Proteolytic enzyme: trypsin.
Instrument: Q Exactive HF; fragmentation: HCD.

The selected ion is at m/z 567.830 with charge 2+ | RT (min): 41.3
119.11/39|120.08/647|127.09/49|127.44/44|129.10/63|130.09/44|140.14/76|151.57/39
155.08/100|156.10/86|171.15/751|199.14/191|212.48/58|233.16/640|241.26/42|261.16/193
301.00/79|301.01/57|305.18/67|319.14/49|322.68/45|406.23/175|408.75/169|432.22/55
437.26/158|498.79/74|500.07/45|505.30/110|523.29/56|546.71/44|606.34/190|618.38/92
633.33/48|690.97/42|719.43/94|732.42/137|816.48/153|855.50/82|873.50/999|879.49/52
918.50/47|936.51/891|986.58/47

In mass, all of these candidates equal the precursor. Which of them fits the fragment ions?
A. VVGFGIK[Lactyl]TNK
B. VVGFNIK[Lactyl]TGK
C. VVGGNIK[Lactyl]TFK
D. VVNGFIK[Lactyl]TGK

Which one? B, VVGFNIK[Lactyl]TGK. Matching the b and y ions to the spectrum gives 5 for A, 7 for B, 3 for C and 5 for D.

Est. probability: 0.90
Annotated peaks: 120.08 = Imm-F | 129.10 = y(1)-H2O | 130.09 = y(1)-NH3 | 171.15 = a(2) | 199.14 = b(2) | 305.18 = y(3) | 319.14 = internal GFN | 432.22 = internal GFNI | 505.30 = y(4) | 618.38 = y(5) | 732.42 = y(6) | 879.49 = y(7) | 918.50 = y(8)-H2O | 936.51 = y(8)